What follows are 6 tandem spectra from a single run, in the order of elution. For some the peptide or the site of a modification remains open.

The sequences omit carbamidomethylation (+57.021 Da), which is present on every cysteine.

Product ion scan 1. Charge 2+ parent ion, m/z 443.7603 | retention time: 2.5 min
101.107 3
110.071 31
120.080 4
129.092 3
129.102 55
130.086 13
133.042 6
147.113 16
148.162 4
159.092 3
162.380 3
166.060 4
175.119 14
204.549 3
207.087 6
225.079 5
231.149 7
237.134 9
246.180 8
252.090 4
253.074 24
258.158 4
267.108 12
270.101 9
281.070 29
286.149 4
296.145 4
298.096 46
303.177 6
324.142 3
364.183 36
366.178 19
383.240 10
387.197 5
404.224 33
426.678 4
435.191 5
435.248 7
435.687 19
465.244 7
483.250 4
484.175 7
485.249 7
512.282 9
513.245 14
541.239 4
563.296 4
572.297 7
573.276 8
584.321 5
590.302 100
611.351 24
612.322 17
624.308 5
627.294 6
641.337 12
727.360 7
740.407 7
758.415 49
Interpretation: KFVEHVK (confidence 99%)
Matched intensity: 38% | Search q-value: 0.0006 | Observed mass: 885.506 Da
Assignments: 147.113 y1; 246.180 y2; 383.240 y3; 512.282 y4; 611.351 y5; 758.415 y6; 641.337 b5; 740.407 b6; 129.102 y1-H2O; 130.086 y1-NH3; 258.158 b2-H2O; 624.308 b5-NH3; 101.107 a1; 435.248 prec-NH3²⁺; 366.178 internal VEH; 465.244 internal VEHV; 513.245 internal FVEH; 110.071 imm(H); 120.080 imm(F)

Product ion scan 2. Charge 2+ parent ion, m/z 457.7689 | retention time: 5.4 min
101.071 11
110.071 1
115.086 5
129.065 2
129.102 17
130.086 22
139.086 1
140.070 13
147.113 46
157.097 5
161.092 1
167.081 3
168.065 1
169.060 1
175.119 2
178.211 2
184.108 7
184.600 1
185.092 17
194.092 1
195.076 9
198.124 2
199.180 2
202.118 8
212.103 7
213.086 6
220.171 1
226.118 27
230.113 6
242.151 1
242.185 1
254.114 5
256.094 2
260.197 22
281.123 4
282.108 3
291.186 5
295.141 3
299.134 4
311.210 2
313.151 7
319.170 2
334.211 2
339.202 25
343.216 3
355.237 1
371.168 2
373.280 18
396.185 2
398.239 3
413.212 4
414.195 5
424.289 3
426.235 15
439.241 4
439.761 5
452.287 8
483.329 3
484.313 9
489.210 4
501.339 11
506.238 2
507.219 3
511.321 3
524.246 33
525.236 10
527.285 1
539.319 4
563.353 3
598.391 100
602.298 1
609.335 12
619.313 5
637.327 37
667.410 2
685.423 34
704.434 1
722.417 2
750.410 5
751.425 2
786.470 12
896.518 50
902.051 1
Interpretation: QTSPQLLK (confidence 50%); else QTSPQLIK (confidence 50%)
Observed mass: 913.523 Da
Assignments (first sequence): 147.113 y1; 260.197 y2; 373.280 y3; 501.339 y4; 598.391 y5; 685.423 y6; 343.216 y6²⁺; 786.470 y7; 230.113 b2; 414.195 b4; 129.102 y1-H2O; 130.086 y1-NH3; 242.185 y2-H2O; 483.329 y4-H2O; 484.313 y4-NH3; 291.186 y5-NH3²⁺; 667.410 y6-H2O; 334.211 y6-H2O²⁺; 212.103 b2-H2O; 213.086 b2-NH3; 299.134 b3-H2O; 396.185 b4-H2O; 524.246 b5-H2O; 637.327 b6-H2O; 750.410 b7-H2O; 101.071 a1; 202.118 a2; 157.097 internal SP-CO; 167.081 internal SP-H2O; 185.092 internal SP; 198.124 internal PQ-CO; 226.118 internal PQ; 242.151 internal QL; 295.141 internal SPQ-H2O; 313.151 internal SPQ; 339.202 internal PQL; 426.235 internal SPQL; 452.287 internal PQLL

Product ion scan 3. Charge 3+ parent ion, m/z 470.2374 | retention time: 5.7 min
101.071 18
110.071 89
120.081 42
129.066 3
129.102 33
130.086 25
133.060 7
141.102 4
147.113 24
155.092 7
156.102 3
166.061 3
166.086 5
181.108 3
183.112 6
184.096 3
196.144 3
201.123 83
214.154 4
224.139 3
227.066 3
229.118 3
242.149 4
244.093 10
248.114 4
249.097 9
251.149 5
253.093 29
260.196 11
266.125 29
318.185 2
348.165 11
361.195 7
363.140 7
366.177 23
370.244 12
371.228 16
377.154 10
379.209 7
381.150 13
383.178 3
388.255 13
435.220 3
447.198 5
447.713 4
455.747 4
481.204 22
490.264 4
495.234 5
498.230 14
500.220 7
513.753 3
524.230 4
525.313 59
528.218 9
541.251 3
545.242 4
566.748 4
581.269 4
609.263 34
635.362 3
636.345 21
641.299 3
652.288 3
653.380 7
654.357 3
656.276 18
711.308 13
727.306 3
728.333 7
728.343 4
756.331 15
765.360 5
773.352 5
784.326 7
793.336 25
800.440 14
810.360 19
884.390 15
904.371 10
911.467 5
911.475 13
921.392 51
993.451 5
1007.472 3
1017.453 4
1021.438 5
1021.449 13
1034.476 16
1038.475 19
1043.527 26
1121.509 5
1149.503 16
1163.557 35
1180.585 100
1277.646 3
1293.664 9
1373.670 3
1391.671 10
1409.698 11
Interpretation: DLHDQFQHQLK (confidence 99%)
Matched intensity: 70% | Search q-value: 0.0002 | Observed mass: 1407.690 Da
Assignments: 147.113 y1; 260.196 y2; 388.255 y3; 525.313 y4; 800.440 y6; 1043.527 y8; 1180.585 y9; 1293.664 y10; 229.118 b2; 366.177 b3; 481.204 b4; 609.263 b5; 756.331 b6; 884.390 b7; 1021.449 b8; 1149.503 b9; 129.102 y1-H2O; 130.086 y1-NH3; 370.244 y3-H2O; 371.228 y3-NH3; 636.345 y5-NH3; 911.475 y7-NH3; 513.753 y8-NH3²⁺; 1163.557 y9-NH3; 348.165 b3-H2O; 566.748 b9-NH3²⁺; 201.123 a2; 581.269 a5; 728.333 a6; 993.451 a8; 1121.509 a9; 214.154 internal QL-CO; 242.149 internal QL; 244.093 internal DQ; 251.149 internal LH; 253.093 internal HD; 266.125 internal QH; 379.209 internal HQL; 381.150 internal HDQ; 528.218 internal HDQF; 541.251 internal QFQH; 101.071 imm(Q); 110.071 imm(H); 120.081 imm(F)

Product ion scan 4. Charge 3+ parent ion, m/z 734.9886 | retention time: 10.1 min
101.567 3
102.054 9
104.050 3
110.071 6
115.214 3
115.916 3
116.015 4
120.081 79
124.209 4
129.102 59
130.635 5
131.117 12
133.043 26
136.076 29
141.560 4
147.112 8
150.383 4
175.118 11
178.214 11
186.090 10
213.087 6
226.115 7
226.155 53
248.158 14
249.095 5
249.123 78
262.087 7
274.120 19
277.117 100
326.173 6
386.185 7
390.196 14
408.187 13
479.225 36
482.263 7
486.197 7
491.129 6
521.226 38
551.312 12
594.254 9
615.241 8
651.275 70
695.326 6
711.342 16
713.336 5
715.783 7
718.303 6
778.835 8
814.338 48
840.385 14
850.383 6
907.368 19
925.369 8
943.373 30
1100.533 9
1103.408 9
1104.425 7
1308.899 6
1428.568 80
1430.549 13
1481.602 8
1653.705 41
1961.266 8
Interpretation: FELCPKPDLCEYGDACTK (confidence 99%)
Matched intensity: 79% | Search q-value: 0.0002 | Observed mass: 2201.944 Da
Assignments: 147.112 y1; 248.158 y2; 408.187 y3; 479.225 y4; 594.254 y5; 651.275 y6; 814.338 y7; 943.373 y8; 1103.408 y9; 1428.568 y12; 778.835 y13²⁺; 1653.705 y14; 907.368 y15²⁺; 277.117 b2; 390.196 b3; 1100.533 b9; 129.102 y1-H2O; 925.369 y8-H2O; 249.123 a2; 213.087 internal PD; 226.155 internal PK; 274.120 internal LC; 386.185 internal CPK; 486.197 internal PDLC; 551.312 internal PKPDL; 615.241 internal PDLCE; 711.342 internal PKPDLC; 102.054 imm(E); 120.081 imm(F); 133.043 imm(C(cam)); 136.076 imm(Y)

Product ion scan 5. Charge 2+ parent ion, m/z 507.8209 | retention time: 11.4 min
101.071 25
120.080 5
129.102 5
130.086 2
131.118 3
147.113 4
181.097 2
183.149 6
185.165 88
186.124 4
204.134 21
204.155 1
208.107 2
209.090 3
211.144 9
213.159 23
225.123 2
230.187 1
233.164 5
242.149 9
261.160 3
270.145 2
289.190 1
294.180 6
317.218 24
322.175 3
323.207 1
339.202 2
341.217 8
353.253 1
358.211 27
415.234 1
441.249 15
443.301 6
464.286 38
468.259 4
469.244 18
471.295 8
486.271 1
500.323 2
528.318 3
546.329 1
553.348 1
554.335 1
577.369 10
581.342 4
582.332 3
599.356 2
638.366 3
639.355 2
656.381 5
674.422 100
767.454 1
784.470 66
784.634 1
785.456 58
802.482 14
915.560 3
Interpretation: VIQPIFLGK (confidence 99%)
Matched intensity: 76% | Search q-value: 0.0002 | Observed mass: 1013.627 Da
Assignments: 147.113 y1; 204.134 y2; 317.218 y3; 464.286 y4; 577.369 y5; 289.190 y5²⁺; 674.422 y6; 802.482 y7; 915.560 y8; 213.159 b2; 341.217 b3; 129.102 y1-H2O; 130.086 y1-NH3; 186.124 y2-H2O; 785.456 y7-NH3; 323.207 b3-H2O; 185.165 a2; 183.149 internal PI-CO; 211.144 internal PI; 233.164 internal IF-CO; 242.149 internal IQ; 261.160 internal IF; 339.202 internal IQP; 358.211 internal PIF; 471.295 internal PIFL; 486.271 internal QPIF; 528.318 internal PIFLG; 101.071 imm(Q); 120.080 imm(F)

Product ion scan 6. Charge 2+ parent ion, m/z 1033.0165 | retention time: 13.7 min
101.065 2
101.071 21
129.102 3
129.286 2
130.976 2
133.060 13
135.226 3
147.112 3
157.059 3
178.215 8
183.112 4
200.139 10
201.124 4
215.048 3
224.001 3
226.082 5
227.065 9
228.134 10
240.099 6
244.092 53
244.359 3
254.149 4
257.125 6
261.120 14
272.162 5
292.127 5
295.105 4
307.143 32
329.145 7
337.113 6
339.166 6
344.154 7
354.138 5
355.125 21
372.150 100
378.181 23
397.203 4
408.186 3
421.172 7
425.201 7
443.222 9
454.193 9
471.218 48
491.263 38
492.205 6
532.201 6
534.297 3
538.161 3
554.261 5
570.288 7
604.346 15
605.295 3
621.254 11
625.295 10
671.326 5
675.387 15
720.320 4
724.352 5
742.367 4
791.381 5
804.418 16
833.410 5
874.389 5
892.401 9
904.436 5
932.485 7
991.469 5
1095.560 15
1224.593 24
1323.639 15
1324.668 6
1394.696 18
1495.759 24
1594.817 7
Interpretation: DQQVVTAVEYQEAILACK (confidence 99%)
Matched intensity: 78% | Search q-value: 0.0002 | Observed mass: 2064.018 Da
Assignments: 147.112 y1; 307.143 y2; 378.181 y3; 491.263 y4; 604.346 y5; 675.387 y6; 804.418 y7; 932.485 y8; 1095.560 y9; 1224.593 y10; 1323.639 y11; 1394.696 y12; 1495.759 y13; 1594.817 y14; 244.092 b2; 372.150 b3; 471.218 b4; 570.288 b5; 671.326 b6; 742.367 b7; 129.102 y1-H2O; 226.082 b2-H2O; 227.065 b2-NH3; 354.138 b3-H2O; 355.125 b3-NH3; 454.193 b4-NH3; 724.352 b7-H2O; 344.154 a3; 443.222 a4; 183.112 internal VT-H2O; 200.139 internal QV-CO; 201.124 internal VT; 228.134 internal QV; 254.149 internal VTA-H2O; 257.125 internal QQ; 272.162 internal VTA; 292.127 internal YQ; 329.145 internal QEA; 421.172 internal EYQ; 492.205 internal YQEA; 101.071 imm(Q)

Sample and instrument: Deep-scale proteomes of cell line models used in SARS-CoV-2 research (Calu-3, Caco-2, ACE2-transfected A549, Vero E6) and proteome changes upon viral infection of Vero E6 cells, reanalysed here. For digestion, trypsin was used. The mass spectrometer used for acquisition was Orbitrap Fusion Lumos.